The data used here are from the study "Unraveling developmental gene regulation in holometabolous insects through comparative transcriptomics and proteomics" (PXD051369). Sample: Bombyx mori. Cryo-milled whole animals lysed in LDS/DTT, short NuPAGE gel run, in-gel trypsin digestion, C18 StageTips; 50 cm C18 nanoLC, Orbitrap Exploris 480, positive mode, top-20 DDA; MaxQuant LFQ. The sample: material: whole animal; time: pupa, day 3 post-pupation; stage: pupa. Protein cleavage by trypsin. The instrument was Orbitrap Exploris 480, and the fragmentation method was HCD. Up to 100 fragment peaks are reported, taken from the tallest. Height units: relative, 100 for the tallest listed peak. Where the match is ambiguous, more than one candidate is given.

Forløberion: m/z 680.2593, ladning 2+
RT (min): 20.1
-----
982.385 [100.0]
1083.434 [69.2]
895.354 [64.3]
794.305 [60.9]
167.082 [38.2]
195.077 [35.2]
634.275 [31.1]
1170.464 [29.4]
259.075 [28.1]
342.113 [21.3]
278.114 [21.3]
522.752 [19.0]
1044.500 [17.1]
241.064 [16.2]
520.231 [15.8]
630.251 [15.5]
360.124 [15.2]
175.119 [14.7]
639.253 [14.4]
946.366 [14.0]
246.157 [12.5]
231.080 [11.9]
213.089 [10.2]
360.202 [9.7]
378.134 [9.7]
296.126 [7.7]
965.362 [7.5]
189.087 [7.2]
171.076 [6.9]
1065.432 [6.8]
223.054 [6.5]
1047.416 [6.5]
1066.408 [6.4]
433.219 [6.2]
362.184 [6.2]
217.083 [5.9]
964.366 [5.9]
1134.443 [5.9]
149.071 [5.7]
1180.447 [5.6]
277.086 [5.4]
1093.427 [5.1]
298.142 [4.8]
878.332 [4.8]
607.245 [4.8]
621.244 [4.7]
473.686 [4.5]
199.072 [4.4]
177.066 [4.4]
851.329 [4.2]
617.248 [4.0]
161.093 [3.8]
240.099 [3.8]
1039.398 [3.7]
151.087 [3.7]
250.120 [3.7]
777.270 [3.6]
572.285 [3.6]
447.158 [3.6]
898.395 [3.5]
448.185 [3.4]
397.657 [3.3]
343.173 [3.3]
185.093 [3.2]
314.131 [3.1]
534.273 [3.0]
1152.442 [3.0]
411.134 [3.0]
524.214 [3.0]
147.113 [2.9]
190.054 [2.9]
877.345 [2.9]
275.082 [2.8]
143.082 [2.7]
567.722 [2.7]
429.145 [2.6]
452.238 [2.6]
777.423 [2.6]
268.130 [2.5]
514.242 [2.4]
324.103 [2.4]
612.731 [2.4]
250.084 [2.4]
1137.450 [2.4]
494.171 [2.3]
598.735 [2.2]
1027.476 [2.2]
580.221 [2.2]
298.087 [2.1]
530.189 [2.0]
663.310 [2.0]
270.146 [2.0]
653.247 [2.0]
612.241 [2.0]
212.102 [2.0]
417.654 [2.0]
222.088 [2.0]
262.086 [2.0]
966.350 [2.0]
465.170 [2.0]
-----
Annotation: y1 175.12, y2 246.16, y3 360.20, y4 520.23, y5 634.28, y6 794.31, y6 2+ 397.66, y7 895.35, y7 2+ 448.19, y8 982.39, y9 1083.43, y10 1170.46, b1 190.05, b2 277.09, b3 378.13, b4 465.17, y3-NH3 343.17, y5-NH3 617.25, y7-H2O 877.35, y7-NH3 878.33, y8-H2O 964.37, y8-NH3 965.36, y9-H2O 1065.43, y9-NH3 1066.41, b2-CH4SO 213.09, b2-H2O 259.08, b3-H2O 360.12, b4-H2O 447.16, int(ST-CO) 161.09, int(ST-H2O) 171.08, int(ST) 189.09, int(TC[Carbamidomethyl]) 262.09, int(C[Carbamidomethyl]N) 275.08
Peptide call: [Acetyl]-M[Oxidation]STSTC[Carbamidomethyl]NC[Carbamidomethyl]NAR (90%)
Elemental formula: C48H82N18O22S3 | Share of listed intensity explained: 57% | Cleavages seen: 10 of 10 | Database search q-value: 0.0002 | Order taken from the database: none